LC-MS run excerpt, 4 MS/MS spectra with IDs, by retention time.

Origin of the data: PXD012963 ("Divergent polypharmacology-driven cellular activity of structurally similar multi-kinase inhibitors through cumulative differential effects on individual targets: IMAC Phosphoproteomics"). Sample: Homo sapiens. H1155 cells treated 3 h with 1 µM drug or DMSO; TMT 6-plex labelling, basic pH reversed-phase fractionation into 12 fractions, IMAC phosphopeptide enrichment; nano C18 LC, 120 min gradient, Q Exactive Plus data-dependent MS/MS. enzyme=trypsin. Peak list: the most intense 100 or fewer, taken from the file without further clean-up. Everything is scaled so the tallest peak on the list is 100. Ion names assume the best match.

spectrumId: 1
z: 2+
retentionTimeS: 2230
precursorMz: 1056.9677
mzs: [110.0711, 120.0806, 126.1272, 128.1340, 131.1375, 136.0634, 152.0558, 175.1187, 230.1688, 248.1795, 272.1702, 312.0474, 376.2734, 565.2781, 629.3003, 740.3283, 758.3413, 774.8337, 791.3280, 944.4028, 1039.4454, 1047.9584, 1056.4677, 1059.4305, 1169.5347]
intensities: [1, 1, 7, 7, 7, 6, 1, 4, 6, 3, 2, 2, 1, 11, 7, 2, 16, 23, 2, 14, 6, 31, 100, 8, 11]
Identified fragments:
y1 +R	175.1187
y5	629.3003
y6 +E	758.3413
y8 +AD	944.4028
y9 +D	1059.4305
y13 2+	774.8337
b3 +(+229.16)-YGD	565.2781
b8	1169.5347
y6-H2O	740.3283
p-H2O 2+	1047.9584
imm F	120.0806
cleaved tag	230.1688
reporter ion	126.1272
reporter ion	128.1340
reporter ion	131.1375
Proposed peptide: (+229.16)-YGDFRADDADEFGYSR
Assignment confidence: very likely

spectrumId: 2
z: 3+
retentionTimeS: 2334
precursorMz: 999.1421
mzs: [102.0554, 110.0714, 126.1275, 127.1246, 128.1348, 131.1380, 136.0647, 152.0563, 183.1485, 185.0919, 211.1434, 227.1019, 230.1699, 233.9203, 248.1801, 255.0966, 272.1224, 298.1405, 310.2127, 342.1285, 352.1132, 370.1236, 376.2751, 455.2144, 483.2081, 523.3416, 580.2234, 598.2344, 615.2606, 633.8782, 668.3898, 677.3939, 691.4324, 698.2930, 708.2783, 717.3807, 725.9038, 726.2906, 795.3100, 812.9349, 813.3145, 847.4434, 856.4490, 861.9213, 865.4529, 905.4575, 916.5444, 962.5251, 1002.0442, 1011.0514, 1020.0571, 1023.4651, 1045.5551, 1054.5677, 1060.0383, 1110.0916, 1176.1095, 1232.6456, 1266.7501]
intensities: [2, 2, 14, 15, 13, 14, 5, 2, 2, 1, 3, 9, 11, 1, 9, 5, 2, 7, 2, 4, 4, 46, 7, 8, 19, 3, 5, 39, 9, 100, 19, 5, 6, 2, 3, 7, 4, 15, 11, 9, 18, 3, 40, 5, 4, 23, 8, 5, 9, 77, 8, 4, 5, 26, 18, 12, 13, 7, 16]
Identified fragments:
y1 +K(+229.16)	376.2751
y2 +F	523.3416
y4 +PA	691.4324
y6 +PQ	916.5444
y9 +PPR	1266.7501
y9 2+	633.8782
y10 2+ +S(+79.97)	717.3807
y13 2+ +SSD	861.9213
y17 2+	1060.0383
y10-H3PO4 2+	668.3898
y11-H3PO4 2+	725.9038
y13-H3PO4 2+	812.9349
y14-H3PO4 2+	856.4490
y16-H3PO4 2+	962.5251
y17-H3PO4 2+	1011.0514
y18-H3PO4 2+	1054.5677
y20-H3PO4 2+	1176.1095
y21-H3PO4 2+	1232.6456
b2-CH4SO	255.0966
b3-CH4SO	370.1236
b4-CH4SO	483.2081
b5-CH4SO	598.2344
b6-CH4SO	726.2906
b9-CH4SO	1023.4651
int. PL-CO	183.1485
int. SP	185.0919
int. PL	211.1434
int. PLV	310.2127
imm E	102.0554
cleaved tag	230.1699
reporter ion	126.1275
reporter ion	127.1246
reporter ion	128.1348
reporter ion	131.1380
Proposed peptide: (+42.01)-M(+15.99)EDLDQSPLVSSSDS(+79.97)PPRPQPAFK(+229.16)
Assignment confidence: near certain

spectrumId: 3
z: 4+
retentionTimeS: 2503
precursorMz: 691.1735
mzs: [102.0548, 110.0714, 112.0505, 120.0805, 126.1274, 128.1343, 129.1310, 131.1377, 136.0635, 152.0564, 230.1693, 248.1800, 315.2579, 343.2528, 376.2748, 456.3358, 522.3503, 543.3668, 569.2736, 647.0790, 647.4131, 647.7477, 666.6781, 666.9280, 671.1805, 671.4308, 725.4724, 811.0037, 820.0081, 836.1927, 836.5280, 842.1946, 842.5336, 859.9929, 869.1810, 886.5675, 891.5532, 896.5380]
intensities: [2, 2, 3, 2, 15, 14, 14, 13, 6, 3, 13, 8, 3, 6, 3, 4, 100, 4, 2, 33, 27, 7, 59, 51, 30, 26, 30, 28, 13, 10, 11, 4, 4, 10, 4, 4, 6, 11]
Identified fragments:
y1 +K(+229.16)	376.2748
y5 2+	522.3503
y11 3+	647.0790
b1 +(+229.16)-I	343.2528
b2 +I	456.3358
b3 +S	543.3668
b11 2+	859.9929
b5-H3PO4	725.4724
b11-H3PO4 2+	811.0037
a1	315.2579
p-H3PO4 4+	666.6781
int. PVK(+229.16)NID	896.5380
cleaved tag	230.1693
reporter ion	126.1274
reporter ion	128.1343
reporter ion	129.1310
reporter ion	131.1377
y11 3+ M+1	647.4131
y11 3+ M+2	647.7477
p-H3PO4 4+ M+1	666.9280
Proposed peptide: (+229.16)-IISVT(+79.97)PVK(+229.16)NIDPVK(+229.16)NK(+229.16)
Assignment confidence: very likely

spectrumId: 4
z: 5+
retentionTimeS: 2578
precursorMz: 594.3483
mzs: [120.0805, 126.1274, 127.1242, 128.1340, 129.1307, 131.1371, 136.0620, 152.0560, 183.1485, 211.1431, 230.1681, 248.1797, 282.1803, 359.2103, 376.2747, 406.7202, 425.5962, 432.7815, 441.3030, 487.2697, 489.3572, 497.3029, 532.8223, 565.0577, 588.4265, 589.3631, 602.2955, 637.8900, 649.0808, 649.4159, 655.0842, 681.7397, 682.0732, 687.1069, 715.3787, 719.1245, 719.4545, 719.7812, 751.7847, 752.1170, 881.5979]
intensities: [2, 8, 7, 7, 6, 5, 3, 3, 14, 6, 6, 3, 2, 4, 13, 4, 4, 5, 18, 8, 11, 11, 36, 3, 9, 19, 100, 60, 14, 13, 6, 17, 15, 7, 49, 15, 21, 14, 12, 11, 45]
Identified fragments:
y1 +K(+229.16)	376.2747
y2 +I	489.3572
y3 +V	588.4265
y6 +PPV	881.5979
y6 2+	441.3030
y14 3+	681.7397
y16 3+ +PL	751.7847
b1 +(+229.16)-E	359.2103
b2 +Q	487.2697
b3 +D	602.2955
b4 +L	715.3787
int. LP-CO	183.1485
int. LP	211.1431
int. PLA	282.1803
cleaved tag	230.1681
reporter ion	126.1274
reporter ion	127.1242
reporter ion	128.1340
reporter ion	129.1307
reporter ion	131.1371
y14 3+ M+1	682.0732
y16 3+ M+1	752.1170
Proposed peptide: (+229.16)-EQDLPLAEAVRPK(+229.16)T(+79.97)PPVVIK(+229.16)
Assignment confidence: very likely